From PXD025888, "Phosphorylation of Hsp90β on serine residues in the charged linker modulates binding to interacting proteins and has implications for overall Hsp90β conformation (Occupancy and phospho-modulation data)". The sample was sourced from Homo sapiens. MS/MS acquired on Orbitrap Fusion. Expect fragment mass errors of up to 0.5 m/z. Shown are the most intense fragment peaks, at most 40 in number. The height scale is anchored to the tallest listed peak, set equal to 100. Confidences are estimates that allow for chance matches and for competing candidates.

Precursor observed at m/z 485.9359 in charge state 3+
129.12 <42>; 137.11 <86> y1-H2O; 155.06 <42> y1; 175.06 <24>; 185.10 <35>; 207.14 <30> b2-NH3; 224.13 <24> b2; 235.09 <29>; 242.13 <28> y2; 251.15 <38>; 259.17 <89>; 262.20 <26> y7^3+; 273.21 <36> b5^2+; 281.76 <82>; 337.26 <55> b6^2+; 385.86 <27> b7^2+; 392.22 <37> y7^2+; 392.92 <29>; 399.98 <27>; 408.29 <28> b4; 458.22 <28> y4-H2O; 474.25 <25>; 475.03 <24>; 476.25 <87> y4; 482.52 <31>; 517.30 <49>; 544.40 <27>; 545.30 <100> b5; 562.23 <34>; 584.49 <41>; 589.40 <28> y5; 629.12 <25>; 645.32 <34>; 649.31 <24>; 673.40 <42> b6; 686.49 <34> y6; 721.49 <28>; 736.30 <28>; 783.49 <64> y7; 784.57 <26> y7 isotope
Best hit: GR(+10)PSHQPPLPHSK(+8) - almost certain, 99%
Formula: C51[13C]12H100N16[15N]6O17 | Precursor error: -0.2 ppm | Intensity explained: 52% | Taxon: Homo sapiens